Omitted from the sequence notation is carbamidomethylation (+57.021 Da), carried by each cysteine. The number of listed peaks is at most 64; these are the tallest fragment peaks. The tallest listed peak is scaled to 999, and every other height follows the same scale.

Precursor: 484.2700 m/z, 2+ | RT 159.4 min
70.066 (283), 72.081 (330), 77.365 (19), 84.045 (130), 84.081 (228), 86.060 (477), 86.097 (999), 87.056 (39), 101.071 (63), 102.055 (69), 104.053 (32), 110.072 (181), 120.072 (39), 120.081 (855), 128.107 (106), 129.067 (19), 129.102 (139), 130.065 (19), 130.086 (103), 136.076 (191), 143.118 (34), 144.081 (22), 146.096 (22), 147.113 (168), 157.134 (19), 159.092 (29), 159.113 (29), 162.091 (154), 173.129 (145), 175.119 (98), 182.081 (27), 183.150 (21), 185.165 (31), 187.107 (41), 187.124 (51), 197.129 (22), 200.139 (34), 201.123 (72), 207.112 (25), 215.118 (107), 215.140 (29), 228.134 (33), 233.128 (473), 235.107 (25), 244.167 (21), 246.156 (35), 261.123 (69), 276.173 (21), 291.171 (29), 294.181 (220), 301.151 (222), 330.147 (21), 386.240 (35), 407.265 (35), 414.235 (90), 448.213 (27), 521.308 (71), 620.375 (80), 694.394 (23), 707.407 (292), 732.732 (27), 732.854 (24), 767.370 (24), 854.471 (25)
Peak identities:
y1	147.113
y2	294.181
y3	407.265
y4	521.308
y5	620.375
y6	707.407
y7	854.471
b2	261.123
y1-H2O	129.102
y1-NH3	130.086
y2-H2O	276.173
b3-H2O	330.147
a1	86.060
a2	233.128
int. SV-CO	159.113
int. SV	187.107
int. NI-CO	200.139
int. FS-CO	207.112
int. NI	228.134
int. FS	235.107
int. SVN	301.151
int. SVNI	414.235
imm. V	72.081
imm. K-NH3	84.081
imm. L/I	86.097
imm. N	87.056
imm. F	120.081
Matches:
1) (ac)-AFSVNIFK - high
Mods: acetylation on the N-terminus
Molecular formula: C47H70N10O12
Precursor mass error: +8.2 ppm
Intensity explained: 69%
Source protein: Lysosome-associated membrane glycoprotein 1 (LAMP1, P11279)
Residues whose order the peaks leave open: none

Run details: Derived from Homo sapiens. Recorded for this sample: strain: OVISE; material: cultured cells; genotype: ARID1A mutant with tet-inducible wild-type ARID1A; treatment: doxycycline (ARID1A induction); dose: 1 µg/ml; time: 96 h; medium: RPMI 1640 with 10% fetal calf serum. The proteins underwent trypsin digestion. Ions fragmented via HCD.